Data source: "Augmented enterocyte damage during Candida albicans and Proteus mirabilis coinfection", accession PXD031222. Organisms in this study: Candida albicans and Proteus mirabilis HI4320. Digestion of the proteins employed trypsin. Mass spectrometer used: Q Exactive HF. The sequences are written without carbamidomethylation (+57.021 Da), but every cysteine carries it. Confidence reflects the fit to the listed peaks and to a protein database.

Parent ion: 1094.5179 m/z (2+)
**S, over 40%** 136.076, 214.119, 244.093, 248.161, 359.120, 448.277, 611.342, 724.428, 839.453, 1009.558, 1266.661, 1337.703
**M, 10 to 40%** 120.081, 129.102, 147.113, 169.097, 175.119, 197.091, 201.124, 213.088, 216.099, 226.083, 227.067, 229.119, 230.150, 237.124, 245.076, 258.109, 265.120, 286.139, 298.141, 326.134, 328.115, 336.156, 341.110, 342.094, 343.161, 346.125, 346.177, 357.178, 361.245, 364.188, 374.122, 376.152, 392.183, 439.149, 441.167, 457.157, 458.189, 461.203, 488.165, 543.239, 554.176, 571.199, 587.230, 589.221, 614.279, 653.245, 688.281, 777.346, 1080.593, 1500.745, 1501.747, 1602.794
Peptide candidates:
1) VNEDETYAGEAGIDIYSLTK	99%
Modified residues: none | Matched intensity: 81% | Bond coverage: 16 of 19 | Protein match: DNA-directed RNA polymerase subunit beta (rpoB, B4EYU9) | Location: 736-755 | Neutral mass: 2187.021 Da | Stretches of unproven order: V1-N2, G9-E10, G12-I13
Marked peaks: 147.113 [y1]; 248.161 [y2]; 361.245 [y3]; 448.277 [y4]; 611.342 [y5]; 724.428 [y6]; 839.453 [y7]; 1009.558 [y9]; 1080.593 [y10]; 1266.661 [y12]; 1337.703 [y13]; 214.119 [b2]; 343.161 [b3]; 458.189 [b4]; 587.230 [b5]; 688.281 [b6]; 129.102 [y1-H2O]; 230.150 [y2-H2O]; 197.091 [b2-NH3]; 326.134 [b3-NH3]; 441.167 [b4-NH3]; 201.124 [internal SL]; 216.099 [internal NE-CO]; 226.083 [internal NE-H2O]; 227.067 [internal ED-H2O]; 229.119 [internal ID]; 237.124 [internal TY-CO]; 244.093 [internal NE]; 245.076 [internal ED]; 258.109 [internal AGE]; 265.120 [internal TY]; 286.139 [internal GID]; 328.115 [internal DET-H2O]; 336.156 [internal TYA]; 341.110 [internal NED-H2O]; 346.125 [internal DET]; 346.177 [internal IYS-H2O]; 357.178 [internal AGID]; 359.120 [internal NED]; 364.188 [internal IYS]; 374.122 [internal EDE]; 392.183 [internal DIY]; 488.165 [internal NEDE]; 136.076 [imm(Y)]